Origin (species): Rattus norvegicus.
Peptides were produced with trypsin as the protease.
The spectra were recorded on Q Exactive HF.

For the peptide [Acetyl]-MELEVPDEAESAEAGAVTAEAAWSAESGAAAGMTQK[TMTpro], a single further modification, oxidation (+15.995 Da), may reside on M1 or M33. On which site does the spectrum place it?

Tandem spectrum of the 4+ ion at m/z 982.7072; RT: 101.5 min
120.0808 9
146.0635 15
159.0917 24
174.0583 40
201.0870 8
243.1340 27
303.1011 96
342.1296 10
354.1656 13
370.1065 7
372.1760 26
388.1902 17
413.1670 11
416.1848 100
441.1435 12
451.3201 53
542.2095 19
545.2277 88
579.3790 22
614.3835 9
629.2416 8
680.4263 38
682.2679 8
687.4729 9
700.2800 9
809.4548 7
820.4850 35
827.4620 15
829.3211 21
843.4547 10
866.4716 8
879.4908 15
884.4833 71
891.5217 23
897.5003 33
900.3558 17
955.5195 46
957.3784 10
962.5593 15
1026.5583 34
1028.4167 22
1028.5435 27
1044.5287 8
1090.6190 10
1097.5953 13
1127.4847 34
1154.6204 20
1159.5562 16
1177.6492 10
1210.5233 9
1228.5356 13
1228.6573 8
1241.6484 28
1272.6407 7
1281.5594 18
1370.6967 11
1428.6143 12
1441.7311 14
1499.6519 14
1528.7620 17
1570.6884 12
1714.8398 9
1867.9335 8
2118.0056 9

The site turns out to be M33: [Acetyl]-MELEVPDEAESAEAGAVTAEAAWSAESGAAAGM[Oxidation]TQK[TMTpro]. M33 accounts for b2 at 303.1011, b3 at 416.1848 and b4 at 545.2277, which M1 cannot do.

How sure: 99%
Peak identities: y1 +K[TMTpro] = 451.32, y2 +Q = 579.38, y3 +T = 680.43, y4 +M[Oxidation] = 827.46, y5 +G = 884.48, y6 +A = 955.52, y7 +A = 1026.56, y8 +A = 1097.60, y9 +G = 1154.62, y10 +S = 1241.65, y11 +E = 1370.70, y12 +A = 1441.73, y13 +S = 1528.76, y14 +W = 1714.84, b1 +[Acetyl]-M = 174.06, b2 +E = 303.10, b3 +L = 416.18, b4 +E = 545.23, y4-H2O = 809.45, y5-CH4SO = 820.49, y5-H2O = 866.47, y6-CH4SO = 891.52, y7-CH4SO = 962.56, y9-CH4SO = 1090.62, y10-CH4SO = 1177.65, a1 = 146.06, a3 = 388.19, internal EA = 201.09, internal EL = 243.13, internal PDE = 342.13, internal ELE-H2O = 354.17, internal ELE = 372.18, internal PDEA = 413.17, internal PDEAE = 542.21, internal PDEAES = 629.24, imm W = 159.09